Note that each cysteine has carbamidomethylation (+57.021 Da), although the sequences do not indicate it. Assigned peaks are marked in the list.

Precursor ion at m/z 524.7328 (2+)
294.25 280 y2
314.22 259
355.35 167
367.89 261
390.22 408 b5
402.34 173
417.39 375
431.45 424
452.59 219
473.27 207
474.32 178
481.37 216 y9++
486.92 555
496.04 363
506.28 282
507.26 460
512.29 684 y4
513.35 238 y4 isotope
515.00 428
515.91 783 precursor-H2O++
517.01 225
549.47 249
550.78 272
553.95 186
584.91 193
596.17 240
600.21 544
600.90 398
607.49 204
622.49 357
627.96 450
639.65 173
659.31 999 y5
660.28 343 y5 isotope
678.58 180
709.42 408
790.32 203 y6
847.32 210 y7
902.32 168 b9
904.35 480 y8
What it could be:
1. SGGGMFSMFK - 99%
Mods: none
Chemical formula: C46H69N11O13S2
Backbone bonds with an ion: 8 of 9
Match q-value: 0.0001
Measured neutral mass: 1047.451 Da

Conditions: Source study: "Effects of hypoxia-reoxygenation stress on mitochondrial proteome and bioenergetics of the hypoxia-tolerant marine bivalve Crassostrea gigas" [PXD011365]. The sample was prepared from Magallana gigas. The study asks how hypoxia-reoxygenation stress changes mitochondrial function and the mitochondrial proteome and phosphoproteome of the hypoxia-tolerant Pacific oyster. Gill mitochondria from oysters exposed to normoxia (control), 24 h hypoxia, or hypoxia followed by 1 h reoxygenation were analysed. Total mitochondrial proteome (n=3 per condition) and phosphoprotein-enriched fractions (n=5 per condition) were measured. Conditions of this sample: material: gill mitochondria; extract: phosphoprotein-enriched mitochondrial proteins. The protein sample was treated with trypsin for digestion. Fragments were measured at unit resolution, so match them within 0.5 m/z.